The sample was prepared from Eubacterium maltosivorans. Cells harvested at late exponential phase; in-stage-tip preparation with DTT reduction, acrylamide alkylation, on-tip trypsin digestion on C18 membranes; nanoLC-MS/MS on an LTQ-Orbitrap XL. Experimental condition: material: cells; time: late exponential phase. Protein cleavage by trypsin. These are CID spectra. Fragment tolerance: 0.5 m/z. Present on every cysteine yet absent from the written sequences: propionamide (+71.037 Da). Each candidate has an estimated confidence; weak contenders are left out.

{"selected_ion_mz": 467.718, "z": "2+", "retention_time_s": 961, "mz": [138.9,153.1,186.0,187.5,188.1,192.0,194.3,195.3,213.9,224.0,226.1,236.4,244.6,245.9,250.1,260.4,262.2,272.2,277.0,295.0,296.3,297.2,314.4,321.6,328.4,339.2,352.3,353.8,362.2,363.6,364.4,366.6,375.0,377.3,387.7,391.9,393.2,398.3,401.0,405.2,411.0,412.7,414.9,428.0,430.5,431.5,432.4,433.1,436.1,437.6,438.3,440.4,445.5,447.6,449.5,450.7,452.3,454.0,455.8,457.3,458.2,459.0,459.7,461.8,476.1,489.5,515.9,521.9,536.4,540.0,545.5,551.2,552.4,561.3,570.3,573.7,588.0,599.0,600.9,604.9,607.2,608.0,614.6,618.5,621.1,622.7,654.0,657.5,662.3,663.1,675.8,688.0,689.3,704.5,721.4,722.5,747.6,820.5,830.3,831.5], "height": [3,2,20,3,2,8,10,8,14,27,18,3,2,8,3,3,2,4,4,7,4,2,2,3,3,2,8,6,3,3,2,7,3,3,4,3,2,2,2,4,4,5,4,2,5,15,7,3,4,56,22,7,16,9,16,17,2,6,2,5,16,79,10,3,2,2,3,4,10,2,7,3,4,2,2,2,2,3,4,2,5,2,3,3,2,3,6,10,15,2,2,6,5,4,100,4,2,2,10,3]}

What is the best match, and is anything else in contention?
NVNMDDVK
Conf.: probable
Competing matches: none

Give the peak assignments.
{"y6": 721.4, "a2": 186.0, "b2": 213.9, "y2": 245.9, "y5": 607.2, "y6 isotope": 722.5}

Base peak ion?
m/z 721.4 corresponds to y6, i.e. the last 6 residues (NMDDVK), charge 1+.

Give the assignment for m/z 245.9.
The identity of the m/z 245.9 peak is y2: the last 2 residues (VK), charge 1+.

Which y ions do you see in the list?
y2, y5 and y6.

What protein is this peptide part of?
Protein translocase subunit SecA (secA, A0A4P9CCC2), residues 804 to 811.